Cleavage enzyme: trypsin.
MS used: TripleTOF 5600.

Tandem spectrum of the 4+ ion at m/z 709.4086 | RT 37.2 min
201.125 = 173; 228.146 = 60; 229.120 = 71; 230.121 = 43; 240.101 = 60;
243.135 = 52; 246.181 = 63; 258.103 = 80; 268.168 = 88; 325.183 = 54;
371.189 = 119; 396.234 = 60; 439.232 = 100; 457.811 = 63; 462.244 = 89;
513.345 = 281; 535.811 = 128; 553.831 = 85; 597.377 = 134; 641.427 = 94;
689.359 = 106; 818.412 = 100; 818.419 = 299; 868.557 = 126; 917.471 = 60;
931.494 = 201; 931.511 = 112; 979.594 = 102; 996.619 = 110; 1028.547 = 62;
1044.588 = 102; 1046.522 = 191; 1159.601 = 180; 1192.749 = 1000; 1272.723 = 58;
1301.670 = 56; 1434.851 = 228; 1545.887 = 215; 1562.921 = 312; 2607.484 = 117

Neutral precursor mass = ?
(m/z − 1.00728) × 4 = 2833.605 Da.

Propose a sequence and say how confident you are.
DIPINHNLELIQELPVQNLKPAVVK
Assignment confidence: near certain

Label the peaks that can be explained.
201.13: a2, 229.12: b2, 246.18: y2, 371.19: IQE internal, 462.24: PINH internal, 513.35: y5, 641.43: y6, 868.56: y8, 917.47: b8, 979.59: y9-NH3, 996.62: y9, 1046.52: b9, 1159.60: b10, 1192.75: y11, 1434.85: y13, 1545.89: y14-NH3, 1562.92: y14